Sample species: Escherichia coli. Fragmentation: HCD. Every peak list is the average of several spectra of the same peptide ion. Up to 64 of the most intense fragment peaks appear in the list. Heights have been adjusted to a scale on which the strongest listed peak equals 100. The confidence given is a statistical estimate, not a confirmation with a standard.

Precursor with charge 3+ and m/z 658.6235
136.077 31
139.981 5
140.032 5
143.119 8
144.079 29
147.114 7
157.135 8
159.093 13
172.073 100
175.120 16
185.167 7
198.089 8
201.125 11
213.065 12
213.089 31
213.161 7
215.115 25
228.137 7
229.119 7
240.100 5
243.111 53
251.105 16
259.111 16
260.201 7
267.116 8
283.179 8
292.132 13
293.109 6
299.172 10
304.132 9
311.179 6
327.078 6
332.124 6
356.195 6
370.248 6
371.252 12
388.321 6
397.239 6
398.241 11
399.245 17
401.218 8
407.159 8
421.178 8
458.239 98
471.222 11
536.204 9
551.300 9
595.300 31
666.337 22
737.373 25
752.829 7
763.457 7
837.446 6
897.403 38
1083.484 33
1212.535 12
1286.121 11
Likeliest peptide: (cam)-GGALDYQEWC(cam)AAHPGER
Probability: 0.99
Theoretical neutral mass: 1972.8486 Da | Matched intensity: 66% | Backbone bonds with an ion: 12 of 16 | Organism: Escherichia coli | Order taken from the database: G1-G2, Y6-Q7, P14-E16
Peak assignments: [(136.08, "imm. Y"), (144.08, "a2"), (159.09, "imm. W"), (172.07, "b2"), (175.12, "y1"), (201.13, "internal LD-CO"), (215.12, "a3"), (229.12, "internal LD"), (243.11, "b3"), (292.13, "internal YQ"), (356.20, "b4"), (407.16, "internal DYQ"), (421.18, "internal YQE"), (458.24, "y4"), (471.22, "b5"), (536.20, "internal DYQE"), (595.30, "y5"), (666.34, "y6"), (737.37, "y7"), (897.40, "y8"), (1083.48, "y9"), (1212.54, "y10")]